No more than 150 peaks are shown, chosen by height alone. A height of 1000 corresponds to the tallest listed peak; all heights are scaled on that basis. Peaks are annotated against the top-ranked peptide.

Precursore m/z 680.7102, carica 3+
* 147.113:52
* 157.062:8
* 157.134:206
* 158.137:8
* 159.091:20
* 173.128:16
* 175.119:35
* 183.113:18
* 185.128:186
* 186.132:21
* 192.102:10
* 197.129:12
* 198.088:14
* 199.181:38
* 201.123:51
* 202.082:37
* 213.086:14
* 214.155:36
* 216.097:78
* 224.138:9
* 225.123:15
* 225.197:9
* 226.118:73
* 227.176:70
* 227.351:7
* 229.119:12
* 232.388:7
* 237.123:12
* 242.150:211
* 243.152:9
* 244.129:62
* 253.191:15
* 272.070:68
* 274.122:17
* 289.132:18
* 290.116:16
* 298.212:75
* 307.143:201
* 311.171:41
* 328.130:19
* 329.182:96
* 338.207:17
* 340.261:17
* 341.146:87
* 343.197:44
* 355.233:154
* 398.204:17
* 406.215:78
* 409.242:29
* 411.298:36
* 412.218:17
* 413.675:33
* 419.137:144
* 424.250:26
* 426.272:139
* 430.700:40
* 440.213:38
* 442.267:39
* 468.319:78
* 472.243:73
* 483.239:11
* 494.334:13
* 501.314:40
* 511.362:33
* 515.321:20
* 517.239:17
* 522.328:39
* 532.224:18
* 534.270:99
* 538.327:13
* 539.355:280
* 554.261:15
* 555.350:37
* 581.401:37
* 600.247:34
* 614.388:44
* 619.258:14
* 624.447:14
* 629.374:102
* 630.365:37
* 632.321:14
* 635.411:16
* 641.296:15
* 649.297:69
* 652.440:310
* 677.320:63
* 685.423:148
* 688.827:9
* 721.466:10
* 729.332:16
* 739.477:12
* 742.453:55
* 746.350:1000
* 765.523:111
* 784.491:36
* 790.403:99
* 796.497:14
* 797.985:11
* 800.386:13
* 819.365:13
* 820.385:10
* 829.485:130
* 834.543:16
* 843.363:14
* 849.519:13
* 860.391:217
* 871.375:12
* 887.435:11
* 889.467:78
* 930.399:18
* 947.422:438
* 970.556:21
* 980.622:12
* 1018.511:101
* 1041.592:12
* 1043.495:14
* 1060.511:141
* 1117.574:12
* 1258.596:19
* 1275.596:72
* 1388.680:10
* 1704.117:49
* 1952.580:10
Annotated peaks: y1 +K (147.113); y2 +C[Carbamidomethyl] (307.143); y3 +V (406.215); y4 +Q (534.270); y5 +D (649.297); y6 +P (746.350); y7 +N (860.391); y7 2+ (430.700); y8 +S (947.422); y9 +L (1060.511); y11 +SQ (1275.596); y12 +L (1388.680); b2 +AI (185.128); b3 +I (298.212); b4 +Q (426.272); b5 +L (539.355); b6 +I (652.440); b7 +L (765.523); b9 +SQ (980.622); y2-H2O (289.132); y2-NH3 (290.116); y4-NH3 (517.239); y7-NH3 (843.363); y8-NH3 (930.399); b4-NH3 (409.242); b5-NH3 (522.328); b6-NH3 (635.411); b8-H2O (834.543); a2 (157.134); a5 (511.362); a6 (624.447); int(LS-CO) (173.128); int(LS-H2O) (183.113); int(SQ-H2O) (198.088); int(II-CO) (199.181); int(LS) (201.123); int(SN) (202.082); int(PD) (213.086); int(IQ-CO) (214.155); int(SQ) (216.097); int(II) (227.176); int(IQ) (242.150); int(LSQ-H2O) (311.171); int(LSQ) (329.182); int(LIL) (340.261); int(PDQ) (341.146); int(IIQ) (355.233); int(LSNP) (412.218); int(PDQV) (440.213); int(ILSQ) (442.267); int(IIQL) (468.319); int(PDQVC[Carbamidomethyl]) (600.247); a2 isotope (158.137); b2 isotope (186.132); int(IQ) isotope (243.152)
Best match: AIIQLILSQLSNPDQVC[Carbamidomethyl]K
ID confidence: confident
Formula: C89H154N24O28S
Mass error: +0.1 ppm
Share of listed intensity explained: 70%
Cleavages seen: 15 of 17
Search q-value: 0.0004
Taxon: Nematostella vectensis
Measured neutral mass: 2039.109 Da

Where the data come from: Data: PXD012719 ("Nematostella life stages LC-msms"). The sample derives from Nematostella vectensis. Protease for the digest: trypsin. Acquired on Q Exactive. Processing: isotope clusters collapsed and converted to charge 1; other peaks left as measured.